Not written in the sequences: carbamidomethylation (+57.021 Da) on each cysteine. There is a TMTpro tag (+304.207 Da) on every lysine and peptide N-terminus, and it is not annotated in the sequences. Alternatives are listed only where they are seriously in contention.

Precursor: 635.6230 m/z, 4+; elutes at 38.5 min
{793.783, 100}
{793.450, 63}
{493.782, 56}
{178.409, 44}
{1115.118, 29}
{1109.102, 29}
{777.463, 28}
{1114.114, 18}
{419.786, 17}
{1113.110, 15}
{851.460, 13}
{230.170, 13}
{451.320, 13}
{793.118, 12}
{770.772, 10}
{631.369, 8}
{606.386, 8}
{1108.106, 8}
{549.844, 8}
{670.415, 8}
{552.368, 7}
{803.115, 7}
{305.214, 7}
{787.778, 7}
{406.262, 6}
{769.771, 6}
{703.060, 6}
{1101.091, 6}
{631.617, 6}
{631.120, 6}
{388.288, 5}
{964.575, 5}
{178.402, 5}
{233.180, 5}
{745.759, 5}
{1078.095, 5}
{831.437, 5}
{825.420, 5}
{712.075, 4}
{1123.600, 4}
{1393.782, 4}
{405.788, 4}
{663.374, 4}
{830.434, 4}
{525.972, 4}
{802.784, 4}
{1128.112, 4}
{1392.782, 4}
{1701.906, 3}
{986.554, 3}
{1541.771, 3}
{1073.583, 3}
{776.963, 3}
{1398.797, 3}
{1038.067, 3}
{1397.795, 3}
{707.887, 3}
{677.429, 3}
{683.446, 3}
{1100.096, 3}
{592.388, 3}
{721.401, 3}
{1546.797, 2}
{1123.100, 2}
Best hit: none found
Observed mass: 2538.463 Da

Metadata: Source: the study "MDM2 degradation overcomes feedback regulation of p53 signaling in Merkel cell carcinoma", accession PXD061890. Organism of origin: Homo sapiens. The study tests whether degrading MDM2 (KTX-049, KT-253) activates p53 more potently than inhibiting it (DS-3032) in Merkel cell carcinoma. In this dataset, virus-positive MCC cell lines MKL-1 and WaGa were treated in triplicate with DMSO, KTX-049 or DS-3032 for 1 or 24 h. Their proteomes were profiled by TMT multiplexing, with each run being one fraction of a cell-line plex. enzyme=trypsin. Precursors were fragmented using HCD; instrument: Orbitrap Fusion Lumos.